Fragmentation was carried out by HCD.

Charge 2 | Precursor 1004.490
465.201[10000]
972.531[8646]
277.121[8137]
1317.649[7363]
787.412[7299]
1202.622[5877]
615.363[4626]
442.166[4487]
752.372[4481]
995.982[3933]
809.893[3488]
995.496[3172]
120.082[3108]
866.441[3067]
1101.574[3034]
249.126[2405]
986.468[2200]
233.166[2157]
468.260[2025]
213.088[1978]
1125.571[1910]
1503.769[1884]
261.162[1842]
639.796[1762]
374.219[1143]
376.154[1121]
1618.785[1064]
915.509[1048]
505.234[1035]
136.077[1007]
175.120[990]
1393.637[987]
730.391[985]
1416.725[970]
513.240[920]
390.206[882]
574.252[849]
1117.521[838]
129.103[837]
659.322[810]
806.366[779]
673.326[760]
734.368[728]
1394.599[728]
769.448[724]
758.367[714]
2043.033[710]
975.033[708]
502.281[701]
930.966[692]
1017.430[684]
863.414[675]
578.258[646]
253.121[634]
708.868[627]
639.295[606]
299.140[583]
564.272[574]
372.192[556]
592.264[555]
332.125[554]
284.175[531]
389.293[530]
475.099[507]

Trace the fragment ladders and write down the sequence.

The neutral mass is 2006.965 Da for the 2+ precursor at m/z 1004.490.

From a start of water plus a proton (19.018), the y ions read from the C-terminal end:
y1 175.120: +156.102 = R
y3 374.219: +199.099 = a gap consistent with A + Q
y4 502.281: +128.062 = Q
y5 615.363: +113.082 = L/I
y6 730.391: +115.028 = D
y7 787.412: +57.021 = G
y8 915.509: +128.097 = K
y9 972.531: +57.022 = G
y10 1101.574: +129.043 = E
y11 1202.622: +101.048 = T
y12 1317.649: +115.027 = D
y13 1416.725: +99.076 = V
y14 1503.769: +87.044 = S
y15 1618.785: +115.016 = D
The gap from the last y ion to the whole peptide (MH+) is 389.19, which corresponds to a gap, not read here

b ions read from the N-terminal end; the starting point is a proton (1.007):
b2 277.121: +276.114 = a gap consistent with E + F
b3 390.206: +113.085 = L/I
b4 505.234: +115.028 = D
b5 592.264: +87.030 = S
b7 806.366: +214.102 = a gap consistent with D + V
b ion 1393.637: +587.271 = a gap, not read here

Reading, N- to C-terminus: (276.114 Da)LDSVDTEGKGDLQ(199.099 Da)R (unresolved stretches are given as masses). Any L could be I.

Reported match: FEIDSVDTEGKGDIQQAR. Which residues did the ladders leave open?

FE accounts for the 276.114 gap (calc. 276.111).
QA accounts for the 199.099 gap (calc. 199.096).
Calculated mass 2006.955 Da; observed 2006.965 Da.

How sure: secure
Annotated peaks: y(1) +R (175.120), y(3) +QA (374.219), y(4) +Q (502.281), y(5) +I (615.363), y(6) +D (730.391), y(7) +G (787.412), y(8) +K (915.509), y(9) +G (972.531), y(10) +E (1101.574), y(11) +T (1202.622), y(12) +D (1317.649), y(12)²⁺ (659.322), y(13) +V (1416.725), y(13)²⁺ (708.868), y(14) +S (1503.769), y(14)²⁺ (752.372), y(15) +D (1618.785), y(15)²⁺ (809.893), y(16)²⁺ +I (866.441), y(17)²⁺ +E (930.966), b(2) +FE (277.121), b(3) +I (390.206), b(4) +D (505.234), b(5) +S (592.264), b(7) +VD (806.366), b(12)²⁺ (639.796), b(13) +D (1393.637), b(3)-H2O (372.192), b(5)-H2O (574.252), b(6)-H2O (673.326), a(2) (249.126), a(5) (564.272), prec-H2O²⁺ (995.496), prec-NH3²⁺ (995.982), F immonium (120.082)